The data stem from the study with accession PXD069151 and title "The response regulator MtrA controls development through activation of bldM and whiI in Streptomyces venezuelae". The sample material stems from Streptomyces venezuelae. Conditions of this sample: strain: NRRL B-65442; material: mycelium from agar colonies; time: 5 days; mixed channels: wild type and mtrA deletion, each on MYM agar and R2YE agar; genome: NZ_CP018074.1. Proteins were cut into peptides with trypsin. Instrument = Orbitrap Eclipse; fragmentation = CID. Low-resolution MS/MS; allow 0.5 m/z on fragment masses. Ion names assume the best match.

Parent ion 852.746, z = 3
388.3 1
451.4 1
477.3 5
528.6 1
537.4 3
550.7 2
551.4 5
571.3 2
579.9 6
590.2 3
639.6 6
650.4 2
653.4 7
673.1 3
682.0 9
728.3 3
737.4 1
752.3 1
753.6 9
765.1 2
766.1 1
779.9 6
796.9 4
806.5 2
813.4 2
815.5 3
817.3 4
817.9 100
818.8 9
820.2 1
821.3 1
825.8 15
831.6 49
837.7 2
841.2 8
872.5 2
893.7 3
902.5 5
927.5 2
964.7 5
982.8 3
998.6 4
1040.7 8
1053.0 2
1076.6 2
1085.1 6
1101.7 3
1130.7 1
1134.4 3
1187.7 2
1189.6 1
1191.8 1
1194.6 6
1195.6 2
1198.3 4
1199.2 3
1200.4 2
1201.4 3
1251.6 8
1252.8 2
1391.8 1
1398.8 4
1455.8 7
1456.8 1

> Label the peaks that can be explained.
y7 (927.5), y8 +A (998.6), y10 +PV (1194.6), y11 +G (1251.6), y12 +F (1398.8), y13 +G (1455.8), y14^2 +H (796.9), y16^2 +PN (902.5), y18^2 +LY (1040.7), b2 +[+304.2071]-GD (477.3), b4 +LY (753.6), b6 +PN (964.7), b7 +H (1101.7), b7^2 (551.4), b8^2 +G (579.9), b9^2 +F (653.4), b10^2 +G (682.0), b12^2 +PV (779.9), b13^2 +A (815.5), b14^2 +N (872.5), b17^2 +YM[+15.9949]D (1085.1), b10-H2O^2 (673.1), y10 iso1 (1195.6), y11 iso1 (1252.8), y13 iso1 (1456.8)

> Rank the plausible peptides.
[+304.2071]-GDLYPNHGFGPVANYM[+15.9949]DVNR
Assignment confidence: 0.99
Runners-up: n/a

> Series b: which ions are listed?
b2, b4, b6, b7, b8, b9, b10, b12, b13, b14 and b17.

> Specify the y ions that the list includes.
y7, y8, y10, y11, y12, y13, y14, y16 and y18.

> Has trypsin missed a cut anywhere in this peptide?
Missed sites: 0.

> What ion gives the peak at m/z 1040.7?
Peak at m/z 1040.7, assigned y18^2: the last 18 residues (LYPNHGFGPVANYMDVNR), charge 2+.